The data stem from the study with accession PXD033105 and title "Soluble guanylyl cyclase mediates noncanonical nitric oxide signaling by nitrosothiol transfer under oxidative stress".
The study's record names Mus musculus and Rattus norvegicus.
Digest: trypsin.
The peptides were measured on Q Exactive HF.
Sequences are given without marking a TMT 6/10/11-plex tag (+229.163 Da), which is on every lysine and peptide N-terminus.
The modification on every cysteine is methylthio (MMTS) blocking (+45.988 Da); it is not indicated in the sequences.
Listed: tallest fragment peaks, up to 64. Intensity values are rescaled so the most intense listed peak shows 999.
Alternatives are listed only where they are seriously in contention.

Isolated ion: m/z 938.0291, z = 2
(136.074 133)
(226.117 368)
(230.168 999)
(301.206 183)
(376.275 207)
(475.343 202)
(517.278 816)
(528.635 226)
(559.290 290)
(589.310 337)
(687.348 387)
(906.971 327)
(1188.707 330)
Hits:
#1 AEEQPQVELFVK (good, 90%)
Error: -6.3 ppm; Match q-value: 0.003
Interpreted peaks:
  230.168 whole tag
  687.348 b4
  1188.707 y8
  559.290 b3
  376.275 y1
  475.343 y2
  301.206 b1